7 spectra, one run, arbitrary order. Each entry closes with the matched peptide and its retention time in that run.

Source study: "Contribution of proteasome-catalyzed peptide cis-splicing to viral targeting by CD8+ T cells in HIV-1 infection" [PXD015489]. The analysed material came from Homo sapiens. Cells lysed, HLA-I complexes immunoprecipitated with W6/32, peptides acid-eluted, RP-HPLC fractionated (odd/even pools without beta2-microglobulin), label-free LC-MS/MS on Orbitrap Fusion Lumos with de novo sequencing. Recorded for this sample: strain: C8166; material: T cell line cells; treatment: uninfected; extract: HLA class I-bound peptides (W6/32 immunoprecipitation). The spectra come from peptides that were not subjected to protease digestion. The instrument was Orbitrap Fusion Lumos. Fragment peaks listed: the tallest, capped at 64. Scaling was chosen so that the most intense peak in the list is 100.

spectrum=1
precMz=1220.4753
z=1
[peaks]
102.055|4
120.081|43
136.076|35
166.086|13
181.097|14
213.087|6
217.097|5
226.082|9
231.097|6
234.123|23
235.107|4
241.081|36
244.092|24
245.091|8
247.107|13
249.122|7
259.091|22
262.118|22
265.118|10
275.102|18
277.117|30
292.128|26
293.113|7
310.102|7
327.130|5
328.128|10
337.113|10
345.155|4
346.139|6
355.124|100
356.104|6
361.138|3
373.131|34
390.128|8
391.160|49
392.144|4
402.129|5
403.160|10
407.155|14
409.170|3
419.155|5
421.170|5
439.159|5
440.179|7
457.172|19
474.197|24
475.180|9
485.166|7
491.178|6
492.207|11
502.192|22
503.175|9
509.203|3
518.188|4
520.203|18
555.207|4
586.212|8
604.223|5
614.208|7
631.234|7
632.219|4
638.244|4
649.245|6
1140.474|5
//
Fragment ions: 166.09: y1, 409.17: y3, 259.09: b2, 373.13: b3, 520.20: b4, 649.25: b5, 391.16: y3-H2O, 555.21: y4-NH3, 502.19: b4-H2O, 503.18: b4-NH3, 631.23: b5-H2O, 632.22: b5-NH3, 102.06: a1, 231.10: a2, 492.21: a4, 403.16: internal-EYQ-H2O, 407.16: internal-YQD, 421.17: internal-EYQ, 440.18: internal-FEY, 120.08: imm. F, 136.08: imm. Y
Ranking:
- EENFEYQDF (0.99)
Recorded at 63.7 min

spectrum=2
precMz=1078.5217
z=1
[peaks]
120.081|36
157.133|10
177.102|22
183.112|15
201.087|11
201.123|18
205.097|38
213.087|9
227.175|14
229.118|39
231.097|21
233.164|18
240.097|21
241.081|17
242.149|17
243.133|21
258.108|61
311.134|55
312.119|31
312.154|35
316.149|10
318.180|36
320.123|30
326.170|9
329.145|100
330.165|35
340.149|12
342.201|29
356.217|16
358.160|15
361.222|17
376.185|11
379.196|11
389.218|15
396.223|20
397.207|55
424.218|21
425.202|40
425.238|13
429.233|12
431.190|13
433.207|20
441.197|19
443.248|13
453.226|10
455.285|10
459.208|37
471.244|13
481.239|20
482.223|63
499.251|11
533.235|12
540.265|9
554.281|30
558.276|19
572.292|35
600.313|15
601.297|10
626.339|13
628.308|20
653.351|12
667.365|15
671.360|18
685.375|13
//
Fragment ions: 205.10: y1, 320.12: y2, 433.21: y3, 258.11: b2, 329.15: b3, 499.25: b5, 424.22: b4-H2O, 425.20: b4-NH3, 481.24: b5-H2O, 482.22: b5-NH3, 628.31: b6-H2O, 242.15: internal-AIG, 318.18: internal-IGF, 376.19: internal-FID, 389.22: internal-AIGF, 120.08: imm. F
Ranking:
- QEAIGFIDW (0.99)
Recorded at 85.0 min

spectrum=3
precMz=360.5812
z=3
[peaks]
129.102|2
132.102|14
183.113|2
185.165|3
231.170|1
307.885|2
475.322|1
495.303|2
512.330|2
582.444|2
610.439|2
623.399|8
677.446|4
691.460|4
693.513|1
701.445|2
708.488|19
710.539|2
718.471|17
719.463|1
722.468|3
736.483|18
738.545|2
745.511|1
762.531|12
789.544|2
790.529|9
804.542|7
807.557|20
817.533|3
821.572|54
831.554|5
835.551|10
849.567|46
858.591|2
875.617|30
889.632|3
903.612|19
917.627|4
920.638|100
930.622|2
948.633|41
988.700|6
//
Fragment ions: 132.10: y1, 231.17: y2, 495.30: b4, 623.40: b5, 736.48: b6, 849.57: b7, 948.63: b8, 718.47: b6-H2O, 719.46: b6-NH3, 831.55: b7-H2O, 930.62: b8-H2O, 183.11: a2, 708.49: a6, 821.57: a7, 920.64: a8
Ranking:
- [-17.0265]-QVKRKILVL (0.99)
Recorded at 39.7 min

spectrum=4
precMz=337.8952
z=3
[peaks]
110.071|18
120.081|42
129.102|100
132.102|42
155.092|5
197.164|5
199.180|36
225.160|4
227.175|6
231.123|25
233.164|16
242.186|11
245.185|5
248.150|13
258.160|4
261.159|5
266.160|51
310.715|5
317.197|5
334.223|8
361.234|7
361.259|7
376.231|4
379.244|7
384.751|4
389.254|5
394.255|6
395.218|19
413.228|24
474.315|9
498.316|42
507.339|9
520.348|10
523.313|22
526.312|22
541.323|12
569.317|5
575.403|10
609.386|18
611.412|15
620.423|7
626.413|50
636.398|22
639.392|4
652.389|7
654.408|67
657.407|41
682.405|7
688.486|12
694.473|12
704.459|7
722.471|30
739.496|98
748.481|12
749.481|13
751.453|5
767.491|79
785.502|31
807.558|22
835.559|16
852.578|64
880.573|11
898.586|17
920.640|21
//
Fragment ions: 132.10: y1, 245.19: y2, 520.35: y4, 657.41: y5, 785.50: y6, 898.59: y7, 227.18: b2, 620.42: b5, 310.72: b5^2, 767.49: b6, 880.57: b7, 474.32: b4-H2O, 749.48: b6-H2O, 199.18: a2, 739.50: a6, 852.58: a7, 379.24: internal-LKH, 389.25: internal-KFI, 394.26: internal-KHK, 413.23: internal-HKF, 507.34: internal-LKHK, 526.31: internal-HKFI, 541.32: internal-KHKF, 110.07: imm. H, 120.08: imm. F
Ranking:
- LLKHKFIL (0.99)
Recorded at 35.5 min

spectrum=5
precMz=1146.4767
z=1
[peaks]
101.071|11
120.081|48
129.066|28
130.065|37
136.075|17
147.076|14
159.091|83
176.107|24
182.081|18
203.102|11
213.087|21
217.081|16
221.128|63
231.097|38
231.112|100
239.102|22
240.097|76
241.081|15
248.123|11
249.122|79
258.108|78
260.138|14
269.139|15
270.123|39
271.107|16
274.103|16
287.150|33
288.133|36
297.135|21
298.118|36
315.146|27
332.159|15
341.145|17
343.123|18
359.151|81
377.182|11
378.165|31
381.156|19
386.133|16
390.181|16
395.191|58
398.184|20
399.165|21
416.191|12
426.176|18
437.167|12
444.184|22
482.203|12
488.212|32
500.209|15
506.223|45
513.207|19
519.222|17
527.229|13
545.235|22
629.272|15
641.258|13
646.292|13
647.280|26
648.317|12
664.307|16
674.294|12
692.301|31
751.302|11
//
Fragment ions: 182.08: y1, 239.10: y2, 641.26: y5, 249.12: b2, 378.17: b3, 506.22: b4, 692.30: b5, 437.17: y4-H2O, 751.30: y6-H2O, 488.21: b4-H2O, 674.29: b5-H2O, 221.13: a2, 664.31: a5, 274.10: internal-TDG, 398.18: internal-QWT-H2O, 416.19: internal-QWT, 426.18: internal-EQW-H2O, 444.18: internal-EQW, 545.24: internal-TEQW, 101.07: imm. Q, 120.08: imm. F, 136.08: imm. Y, 159.09: imm. W
Ranking:
- FTEQWTDGY (0.99)
Recorded at 60.7 min

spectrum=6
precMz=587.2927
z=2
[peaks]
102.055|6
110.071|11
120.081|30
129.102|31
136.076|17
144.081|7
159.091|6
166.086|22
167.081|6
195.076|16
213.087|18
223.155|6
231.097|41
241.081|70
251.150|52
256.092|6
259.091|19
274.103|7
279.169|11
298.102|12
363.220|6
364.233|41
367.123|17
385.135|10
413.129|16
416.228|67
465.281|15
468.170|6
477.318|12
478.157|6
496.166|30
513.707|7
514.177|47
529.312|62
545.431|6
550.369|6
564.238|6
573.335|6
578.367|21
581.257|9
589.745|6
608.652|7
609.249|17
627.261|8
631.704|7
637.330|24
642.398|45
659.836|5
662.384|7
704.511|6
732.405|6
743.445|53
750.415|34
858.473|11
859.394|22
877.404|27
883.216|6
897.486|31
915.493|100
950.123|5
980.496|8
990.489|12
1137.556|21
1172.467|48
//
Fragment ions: 166.09: y1, 279.17: y2, 416.23: y3, 529.31: y4, 642.40: y5, 743.45: y6, 858.47: y7, 915.49: y8, 259.09: b2, 363.22: y6-H2O^2, 897.49: y8-H2O, 241.08: b2-H2O, 298.10: b3-H2O, 413.13: b4-H2O, 514.18: b5-H2O, 627.26: b6-H2O, 877.40: b8-H2O, 990.49: b9-H2O, 102.06: a1, 231.10: a2, 223.16: internal-LH-CO, 251.15: internal-LH, 256.09: internal-GDT-H2O, 274.10: internal-GDT, 364.23: internal-LLH, 465.28: internal-TLLH, 477.32: internal-LLHL, 110.07: imm. H, 120.08: imm. F
Ranking:
- EEGDTLLHLF (0.99)
Recorded at 79.5 min

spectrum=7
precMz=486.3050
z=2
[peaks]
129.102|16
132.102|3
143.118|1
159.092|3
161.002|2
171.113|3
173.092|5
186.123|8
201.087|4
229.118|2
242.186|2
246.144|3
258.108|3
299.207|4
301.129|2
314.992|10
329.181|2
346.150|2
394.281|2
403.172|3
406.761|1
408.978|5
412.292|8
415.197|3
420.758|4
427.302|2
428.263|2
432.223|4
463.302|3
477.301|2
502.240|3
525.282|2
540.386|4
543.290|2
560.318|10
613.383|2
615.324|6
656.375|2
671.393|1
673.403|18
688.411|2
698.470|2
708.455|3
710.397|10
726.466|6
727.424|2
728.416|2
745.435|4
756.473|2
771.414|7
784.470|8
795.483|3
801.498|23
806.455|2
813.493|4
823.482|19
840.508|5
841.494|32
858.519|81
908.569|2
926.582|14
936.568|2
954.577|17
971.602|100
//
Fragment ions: 132.10: y1, 246.14: y2, 432.22: y3, 560.32: y4, 673.40: y5, 801.50: y6, 858.52: y7, 171.11: b2, 299.21: b3, 412.29: b4, 540.39: b5, 726.47: b6, 840.51: b7, 420.76: b7^2, 229.12: y2-NH3, 415.20: y3-NH3, 543.29: y4-NH3, 656.38: y5-NH3, 784.47: y6-NH3, 841.49: y7-NH3, 394.28: b4-H2O, 708.46: b6-H2O, 823.48: b7-NH3, 143.12: a2, 698.47: a6, 477.30: precursor-H2O^2, 971.60: precursor, 186.12: internal-GK, 242.19: internal-KL, 301.13: internal-WN, 427.30: internal-GKLK, 428.26: internal-LKW, 159.09: imm. W
Ranking:
- LGKLKWNL (0.99)
Recorded at 44.7 min